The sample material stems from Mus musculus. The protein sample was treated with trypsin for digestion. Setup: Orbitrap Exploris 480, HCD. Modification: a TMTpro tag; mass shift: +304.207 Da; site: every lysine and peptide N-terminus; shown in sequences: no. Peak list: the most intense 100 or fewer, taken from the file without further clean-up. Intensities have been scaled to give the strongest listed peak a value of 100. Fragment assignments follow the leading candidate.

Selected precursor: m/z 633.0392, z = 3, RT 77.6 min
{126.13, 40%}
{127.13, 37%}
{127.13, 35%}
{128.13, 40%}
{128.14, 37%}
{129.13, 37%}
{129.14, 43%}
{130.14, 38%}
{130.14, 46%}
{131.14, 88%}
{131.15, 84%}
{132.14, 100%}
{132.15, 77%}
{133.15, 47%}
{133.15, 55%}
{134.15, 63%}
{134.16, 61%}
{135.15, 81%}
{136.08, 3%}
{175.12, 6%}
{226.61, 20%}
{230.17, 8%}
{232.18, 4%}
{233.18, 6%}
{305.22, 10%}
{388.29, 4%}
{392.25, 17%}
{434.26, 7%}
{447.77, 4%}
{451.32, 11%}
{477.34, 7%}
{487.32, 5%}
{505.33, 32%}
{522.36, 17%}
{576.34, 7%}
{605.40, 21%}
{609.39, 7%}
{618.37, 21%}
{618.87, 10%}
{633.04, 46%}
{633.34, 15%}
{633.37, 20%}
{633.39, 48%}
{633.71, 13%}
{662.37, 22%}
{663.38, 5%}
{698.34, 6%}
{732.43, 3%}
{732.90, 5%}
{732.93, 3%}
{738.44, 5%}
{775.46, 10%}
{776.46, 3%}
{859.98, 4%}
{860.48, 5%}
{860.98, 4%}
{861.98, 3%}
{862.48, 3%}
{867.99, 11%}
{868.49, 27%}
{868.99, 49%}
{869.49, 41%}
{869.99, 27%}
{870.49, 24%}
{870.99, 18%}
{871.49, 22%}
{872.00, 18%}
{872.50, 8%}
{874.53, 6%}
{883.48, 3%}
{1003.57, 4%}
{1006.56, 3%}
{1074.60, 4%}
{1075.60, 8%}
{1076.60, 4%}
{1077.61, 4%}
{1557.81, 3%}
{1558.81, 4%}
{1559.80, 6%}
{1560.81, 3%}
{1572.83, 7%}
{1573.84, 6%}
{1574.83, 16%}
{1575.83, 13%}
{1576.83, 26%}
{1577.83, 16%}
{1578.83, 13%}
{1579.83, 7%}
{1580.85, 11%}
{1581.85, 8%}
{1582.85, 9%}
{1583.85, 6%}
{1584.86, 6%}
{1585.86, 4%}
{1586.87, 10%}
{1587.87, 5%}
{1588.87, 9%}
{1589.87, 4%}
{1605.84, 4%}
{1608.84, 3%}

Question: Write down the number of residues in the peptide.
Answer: Peptide length = 11 residues.

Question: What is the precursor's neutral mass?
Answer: (m/z − 1.00728) × 3 = 1896.096 Da.

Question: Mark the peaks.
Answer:
m/z 126.13: reporter
m/z 127.13: reporter
m/z 127.13: reporter
m/z 128.13: reporter
m/z 128.14: reporter
m/z 129.13: reporter
m/z 129.14: reporter
m/z 130.14: reporter
m/z 130.14: reporter
m/z 131.14: reporter
m/z 131.15: reporter
m/z 132.14: reporter
m/z 132.15: reporter
m/z 133.15: reporter
m/z 133.15: reporter
m/z 134.15: reporter
m/z 134.16: reporter
m/z 135.15: reporter
m/z 305.22: whole tag
m/z 434.26: b1
m/z 447.77: y5++
m/z 451.32: y1
m/z 505.33: y2-NH3
m/z 522.36: y2
m/z 609.39: y3
m/z 618.37: y8++
m/z 618.87: y8++ M+1
m/z 633.04: precursor+++
m/z 633.37: precursor+++ M+1
m/z 633.71: precursor+++ M+2
m/z 662.37: b3
m/z 663.38: b3 M+1
m/z 732.43: y10++
m/z 732.93: y10++ M+1
m/z 738.44: y4
m/z 775.46: b4
m/z 776.46: b4 M+1
m/z 874.53: b5
m/z 1003.57: b6
m/z 1006.56: y6-NH3

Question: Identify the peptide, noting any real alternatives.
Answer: ELDLVERESAK
Certainty: confident, 99%